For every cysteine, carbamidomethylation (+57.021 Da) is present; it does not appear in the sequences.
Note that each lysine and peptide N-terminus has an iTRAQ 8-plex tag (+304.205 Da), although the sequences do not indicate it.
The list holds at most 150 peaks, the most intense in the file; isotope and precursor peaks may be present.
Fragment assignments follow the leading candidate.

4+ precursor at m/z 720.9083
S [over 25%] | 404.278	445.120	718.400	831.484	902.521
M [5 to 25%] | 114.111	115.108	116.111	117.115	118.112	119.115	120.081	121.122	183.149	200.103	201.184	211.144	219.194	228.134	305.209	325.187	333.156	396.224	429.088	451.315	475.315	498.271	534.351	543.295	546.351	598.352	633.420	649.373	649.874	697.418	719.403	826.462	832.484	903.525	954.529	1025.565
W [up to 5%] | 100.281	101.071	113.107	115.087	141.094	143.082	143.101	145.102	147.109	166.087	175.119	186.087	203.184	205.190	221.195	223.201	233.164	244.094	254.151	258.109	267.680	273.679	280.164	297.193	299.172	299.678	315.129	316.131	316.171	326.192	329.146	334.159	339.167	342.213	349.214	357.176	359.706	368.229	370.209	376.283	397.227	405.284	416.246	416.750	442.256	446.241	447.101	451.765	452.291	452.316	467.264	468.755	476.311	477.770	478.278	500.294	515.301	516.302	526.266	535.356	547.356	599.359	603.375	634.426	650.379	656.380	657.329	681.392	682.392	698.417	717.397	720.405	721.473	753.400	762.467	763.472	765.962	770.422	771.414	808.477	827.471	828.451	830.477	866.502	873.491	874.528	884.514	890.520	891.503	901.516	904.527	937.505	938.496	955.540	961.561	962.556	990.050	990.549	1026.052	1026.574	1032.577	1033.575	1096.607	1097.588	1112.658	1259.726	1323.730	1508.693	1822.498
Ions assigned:
451.315  y1
598.352  y2
299.678  y2++
697.418  y3
349.214  y3++
826.462  y4
954.529  y5
477.770  y5++
1025.565  y6
1096.607  y7
1323.730  y10
990.050  y16++
404.278  b1
475.315  b2
546.351  b3
603.375  b4
718.400  b5
831.484  b6
902.521  b7
1112.658  b9
534.351  y2-CH4SO
267.680  y2-CH4SO++
633.420  y3-CH4SO
762.467  y4-CH4SO
890.520  y5-CH4SO
937.505  y5-NH3
468.755  y5-H2O++
961.561  y6-CH4SO
1259.726  y10-CH4SO
884.514  b7-H2O
376.283  a1
874.528  a7
115.087  AA-CO internal
143.082  AA internal
183.149  PI-CO internal
186.087  NA internal
200.103  AQ internal
211.144  PI internal
228.134  IN internal
244.094  AGD internal
258.109  QE internal
299.172  INA internal
315.129  AAGD internal
325.187  PIN internal
329.146  AQE internal
333.156  NAF internal
339.167  QEV-H2O internal
357.176  QEV internal
396.224  APIN internal
446.241  INAF internal
543.295  PINAF internal
656.380  PINAFI internal
101.071  imm. Q
305.209  whole tag
113.107  reporter
114.111  reporter
115.108  reporter
116.111  reporter
117.115  reporter
118.112  reporter
119.115  reporter
121.122  reporter
316.131  AAGD internal 13C
326.192  PIN internal 13C
334.159  NAF internal 13C
397.227  APIN internal 13C
405.284  b1 13C
452.316  y1 13C
476.311  b2 13C
478.278  y5++ 13C
535.356  y2-CH4SO 13C
547.356  b3 13C
599.359  y2 13C
634.426  y3-CH4SO 13C
698.417  y3 13C
719.403  b5 13C
720.405  b5 13C2
763.472  y4-CH4SO 13C
827.471  y4 13C
832.484  b6 13C
903.525  b7 13C
904.527  b7 13C2
955.540  y5 13C
962.556  y6-CH4SO 13C
990.549  y16++ 13C
1026.574  y6 13C
Candidate: VAAGDLAPINAFIGGLAAQEVM[+15.9949]K (prob. 99%)
PTMs: oxidation on M22
Monoisotopic mass: 2879.6040 Da
Explained intensity: 66%
Backbone bonds with an ion: 16 of 22
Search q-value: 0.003
Neutral mass: 2879.604 Da
Residues the ladder does not order: P8-I9, N10-I13, G14-L16

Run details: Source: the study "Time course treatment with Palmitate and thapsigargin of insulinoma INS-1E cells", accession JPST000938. Derived from Rattus rattus. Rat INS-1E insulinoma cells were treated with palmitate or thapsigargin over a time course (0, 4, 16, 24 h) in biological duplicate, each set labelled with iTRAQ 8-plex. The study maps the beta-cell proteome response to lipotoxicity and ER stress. The sample: material: INS-1E insulinoma cells; strain: INS-1E. Cleaved with trypsin. The instrument was LTQ Orbitrap Velos, and the fragmentation method was HCD.